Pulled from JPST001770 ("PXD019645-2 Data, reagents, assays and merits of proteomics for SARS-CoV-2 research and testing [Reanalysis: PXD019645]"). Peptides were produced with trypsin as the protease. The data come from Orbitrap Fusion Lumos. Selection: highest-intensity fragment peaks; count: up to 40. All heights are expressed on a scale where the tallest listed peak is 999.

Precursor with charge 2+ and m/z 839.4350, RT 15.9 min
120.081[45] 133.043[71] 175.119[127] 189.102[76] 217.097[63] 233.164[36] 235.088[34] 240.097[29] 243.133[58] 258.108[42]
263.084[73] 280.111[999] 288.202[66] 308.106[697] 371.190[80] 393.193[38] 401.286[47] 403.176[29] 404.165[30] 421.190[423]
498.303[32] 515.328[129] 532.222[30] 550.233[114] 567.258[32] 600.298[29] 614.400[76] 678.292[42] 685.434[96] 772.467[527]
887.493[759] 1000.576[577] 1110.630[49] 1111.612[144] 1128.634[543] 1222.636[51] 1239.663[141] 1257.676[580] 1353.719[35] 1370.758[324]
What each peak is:
175.119 y1
288.202 y2
401.286 y3
515.328 y4
614.400 y5
685.434 y6
772.467 y7
887.493 y8
1000.576 y9
1128.634 y10
1257.676 y11
1370.758 y12
308.106 b2
421.190 b3
550.233 b4
678.292 b5
498.303 y4-NH3
1110.630 y10-H2O
1111.612 y10-NH3
1239.663 y11-H2O
403.176 b3-H2O
532.222 b4-H2O
133.043 a1
280.111 a2
393.193 a3
240.097 internal-EQ-H2O
243.133 internal-LE
258.108 internal-EQ
371.190 internal-LEQ
120.081 imm(F)
Top candidate: C[Carbamidomethyl]FLEQIDSAVNIIR
Match confidence: 0.99
Formula: C73H120N20O23S
Calculated mass: 1676.8556 Da
Cleavages seen: 12 of 13